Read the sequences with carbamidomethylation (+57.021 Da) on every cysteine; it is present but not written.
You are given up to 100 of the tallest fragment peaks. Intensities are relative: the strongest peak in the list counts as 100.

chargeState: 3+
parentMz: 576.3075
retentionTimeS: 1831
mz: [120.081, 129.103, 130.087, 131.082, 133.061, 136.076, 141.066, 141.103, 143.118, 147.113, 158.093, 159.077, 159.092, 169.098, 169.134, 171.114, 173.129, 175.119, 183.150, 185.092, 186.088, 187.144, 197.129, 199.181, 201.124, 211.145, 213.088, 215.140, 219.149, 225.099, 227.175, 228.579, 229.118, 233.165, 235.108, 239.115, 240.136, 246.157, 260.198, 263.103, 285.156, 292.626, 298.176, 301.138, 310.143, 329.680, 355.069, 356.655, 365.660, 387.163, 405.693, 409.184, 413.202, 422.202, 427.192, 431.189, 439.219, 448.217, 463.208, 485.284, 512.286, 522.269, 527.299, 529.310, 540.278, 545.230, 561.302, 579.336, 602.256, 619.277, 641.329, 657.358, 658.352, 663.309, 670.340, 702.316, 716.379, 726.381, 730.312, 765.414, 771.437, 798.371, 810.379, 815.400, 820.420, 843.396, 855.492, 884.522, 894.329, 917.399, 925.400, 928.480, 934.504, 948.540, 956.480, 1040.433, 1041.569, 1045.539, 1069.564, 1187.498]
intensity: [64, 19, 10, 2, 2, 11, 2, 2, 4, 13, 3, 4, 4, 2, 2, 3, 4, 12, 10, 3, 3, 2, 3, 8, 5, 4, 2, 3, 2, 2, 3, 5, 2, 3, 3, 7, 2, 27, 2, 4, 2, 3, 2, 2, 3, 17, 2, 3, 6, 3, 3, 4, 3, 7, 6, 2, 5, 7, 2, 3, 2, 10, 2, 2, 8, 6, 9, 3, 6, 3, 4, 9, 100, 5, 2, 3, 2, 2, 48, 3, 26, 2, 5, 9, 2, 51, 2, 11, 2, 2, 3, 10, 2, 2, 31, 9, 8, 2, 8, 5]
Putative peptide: RDDGTGQLLLPLSDAR 0.99
Mods: none
Molecular formula: C72H123N23O26
Theoretical neutral mass: 1725.9010 Da
Intensity explained: 61%
Protein's organism: Homo sapiens
Neutral mass: 1725.901 Da
Order not shown by the fragments: R1-D3, G4-T5, S13-D14
Fragment annotation: 658.352 [y6], 843.396 [b8], 730.312 [b7], 956.480 [b9], 246.157 [y2], 771.437 [y7], 329.680 [y6^2], 175.119 [y1], 884.522 [y8], 928.480 [a9], 183.150 [internal-LP-CO], 561.302 [y5], 815.400 [a8], 199.181 [internal-LL-CO], 1041.569 [a10], 1069.564 [b10], 422.202 [b8^2], 448.217 [y4], 545.230 [b5], 365.660 [b7^2], 602.256 [b6], 201.124 [internal-LS], 173.129 [internal-LS-CO], 641.329 [y6-NH3], 211.145 [internal-LP], 159.077 [internal-GT], 387.163 [b3], 227.175 [internal-LL], 356.655 [b7-H2O^2], 702.316 [a7], 186.088 [internal-GQ], 158.093 [y1-NH3], 413.202 [internal-PLSD], 292.626 [b6-H2O^2], 298.176 [internal-PLS], 131.082 [internal-GT-CO], 431.189 [y4-NH3], 141.066 [internal-GT-H2O]

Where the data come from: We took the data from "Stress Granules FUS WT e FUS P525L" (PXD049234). Sample organism: Homo sapiens. Experimental condition: material: stress granule immunoprecipitate; genotype: FUS wild type; treatment: anti-GFP pull-down (GFP-G3BP1); stress: sodium arsenite 0.5 mM. The digest was prepared with trypsin. Setup: Orbitrap Exploris 480, HCD.